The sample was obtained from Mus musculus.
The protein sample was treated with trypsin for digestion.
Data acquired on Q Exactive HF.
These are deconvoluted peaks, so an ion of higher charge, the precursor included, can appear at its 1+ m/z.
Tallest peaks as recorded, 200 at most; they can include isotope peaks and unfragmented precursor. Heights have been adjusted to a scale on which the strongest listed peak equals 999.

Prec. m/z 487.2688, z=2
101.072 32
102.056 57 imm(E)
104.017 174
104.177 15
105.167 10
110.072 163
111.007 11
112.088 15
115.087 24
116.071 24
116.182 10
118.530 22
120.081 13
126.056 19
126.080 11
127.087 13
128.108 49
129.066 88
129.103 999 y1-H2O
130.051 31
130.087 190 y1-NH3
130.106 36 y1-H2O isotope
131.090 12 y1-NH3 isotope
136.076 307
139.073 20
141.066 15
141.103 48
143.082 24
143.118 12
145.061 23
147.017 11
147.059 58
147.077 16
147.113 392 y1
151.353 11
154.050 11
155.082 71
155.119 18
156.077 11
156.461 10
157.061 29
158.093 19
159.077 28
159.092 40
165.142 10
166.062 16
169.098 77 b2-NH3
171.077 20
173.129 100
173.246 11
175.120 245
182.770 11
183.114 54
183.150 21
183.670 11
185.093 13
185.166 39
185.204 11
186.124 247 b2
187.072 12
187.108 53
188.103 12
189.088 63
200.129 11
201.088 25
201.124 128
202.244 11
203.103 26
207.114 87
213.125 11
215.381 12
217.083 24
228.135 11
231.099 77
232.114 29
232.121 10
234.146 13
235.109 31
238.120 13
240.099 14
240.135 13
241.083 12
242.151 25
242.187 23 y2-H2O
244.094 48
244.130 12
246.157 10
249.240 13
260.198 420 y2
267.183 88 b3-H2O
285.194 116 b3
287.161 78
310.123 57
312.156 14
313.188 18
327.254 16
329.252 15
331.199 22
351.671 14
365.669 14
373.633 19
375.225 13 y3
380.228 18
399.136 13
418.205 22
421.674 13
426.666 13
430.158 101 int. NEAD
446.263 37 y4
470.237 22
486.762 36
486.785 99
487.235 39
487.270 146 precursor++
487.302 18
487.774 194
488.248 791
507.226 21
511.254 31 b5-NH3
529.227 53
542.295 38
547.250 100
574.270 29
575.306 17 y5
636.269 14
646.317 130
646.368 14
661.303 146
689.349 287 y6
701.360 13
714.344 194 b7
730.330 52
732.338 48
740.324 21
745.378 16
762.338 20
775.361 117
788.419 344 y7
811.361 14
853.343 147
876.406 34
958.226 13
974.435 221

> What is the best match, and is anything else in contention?
* GKVNEADIK: confident, 99%